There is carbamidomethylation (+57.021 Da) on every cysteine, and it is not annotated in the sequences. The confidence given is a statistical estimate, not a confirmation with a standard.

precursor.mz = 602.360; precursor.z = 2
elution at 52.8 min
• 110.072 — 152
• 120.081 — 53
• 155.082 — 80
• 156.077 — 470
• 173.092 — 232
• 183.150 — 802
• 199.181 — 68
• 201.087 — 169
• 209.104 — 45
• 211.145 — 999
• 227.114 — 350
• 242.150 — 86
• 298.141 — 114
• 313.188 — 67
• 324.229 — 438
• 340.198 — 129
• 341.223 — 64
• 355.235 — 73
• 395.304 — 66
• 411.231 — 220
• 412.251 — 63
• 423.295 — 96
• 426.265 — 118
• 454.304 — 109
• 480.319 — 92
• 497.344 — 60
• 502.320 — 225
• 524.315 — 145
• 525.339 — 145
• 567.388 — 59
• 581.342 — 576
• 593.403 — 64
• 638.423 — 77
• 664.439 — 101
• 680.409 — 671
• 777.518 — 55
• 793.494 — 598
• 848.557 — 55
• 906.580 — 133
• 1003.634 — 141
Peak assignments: 211.145 -> internal-PL; 183.150 -> internal-PL-CO; 581.342 -> y6; 156.077 -> y1; 324.229 -> internal-PLI; 227.114 -> y2; 173.092 -> a2; 502.320 -> y10²⁺; 201.087 -> b2; 110.072 -> imm. H; 524.315 -> b5; 1003.634 -> y10; 906.580 -> y9; 340.198 -> y3; 298.141 -> b3; 423.295 -> internal-PLIV; 480.319 -> internal-PLIVG; 242.150 -> internal-GLA; 355.235 -> internal-GLAL; 593.403 -> internal-PLIVGL; 209.104 -> y2-H2O
Best candidate: AEPLIVGLALAH
Conf.: confident
Mods: none
Elemental formula: C56H94N14O15
Calculated mass: 1202.7023 Da
Intensity explained: 67%
Cleavages seen: 7 of 11
Organism: Homo sapiens
Measured neutral mass: 1202.705 Da
Order not shown by the fragments: A1-E2, G7-A9

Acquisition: Species sampled: Homo sapiens. MS/MS fragmentation: HCD.